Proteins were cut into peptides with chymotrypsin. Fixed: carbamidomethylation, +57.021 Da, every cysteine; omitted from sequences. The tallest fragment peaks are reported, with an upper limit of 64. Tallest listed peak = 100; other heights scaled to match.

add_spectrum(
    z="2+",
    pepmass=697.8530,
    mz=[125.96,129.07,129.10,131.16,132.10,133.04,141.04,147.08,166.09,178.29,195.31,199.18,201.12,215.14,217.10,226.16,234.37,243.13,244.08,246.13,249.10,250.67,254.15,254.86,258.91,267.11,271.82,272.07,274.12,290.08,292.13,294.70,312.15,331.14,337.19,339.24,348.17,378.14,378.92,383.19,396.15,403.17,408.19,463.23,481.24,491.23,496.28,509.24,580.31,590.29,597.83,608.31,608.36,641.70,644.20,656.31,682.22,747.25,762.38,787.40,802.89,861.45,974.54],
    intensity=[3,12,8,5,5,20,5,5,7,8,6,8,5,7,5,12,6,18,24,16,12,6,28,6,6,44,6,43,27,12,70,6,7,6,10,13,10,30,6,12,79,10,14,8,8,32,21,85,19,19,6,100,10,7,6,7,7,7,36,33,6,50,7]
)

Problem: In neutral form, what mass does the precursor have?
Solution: The expression (m/z − 1.00728) × 2 evaluates to 1393.691 Da.

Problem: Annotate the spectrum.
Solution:
* 608.31 = b5
* 509.24 = b4
* 396.15 = b3
* 292.13 = y2
* 861.45 = b8
* 267.11 = b2
* 272.07 = int. EC-H2O
* 762.38 = b7
* 787.40 = y7
* 491.23 = b4-H2O
* 378.14 = b3-H2O
* 254.15 = int. VPG
* 274.12 = y2-H2O
* 496.28 = int. PGVIE
* 133.04 = immonium C(cam)
* 580.31 = a5
* 590.29 = b5-H2O
* 243.13 = int. EL
* 290.08 = int. EC
* 249.10 = b2-H2O
* 403.17 = y3-H2O
* 481.24 = a4
* 215.14 = int. EL-CO
* 974.54 = b9
* 656.31 = int. PGVIEC
* 132.10 = y1

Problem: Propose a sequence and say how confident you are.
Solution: EHELVPGVIECL
Conf.: 99%
Competing matches: none

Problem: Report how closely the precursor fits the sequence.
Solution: Referenced to the computed m/z of 697.8529, the error is +0.2 ppm.

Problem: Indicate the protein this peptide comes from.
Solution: Probable isocitrate dehydrogenase [NAD] subunit beta, mitochondrial (idhb-1, Q93353), residues 172 to 183.

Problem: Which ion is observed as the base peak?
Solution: m/z 608.31 represents b5, namely the first 5 residues (EHELV), charge 1+.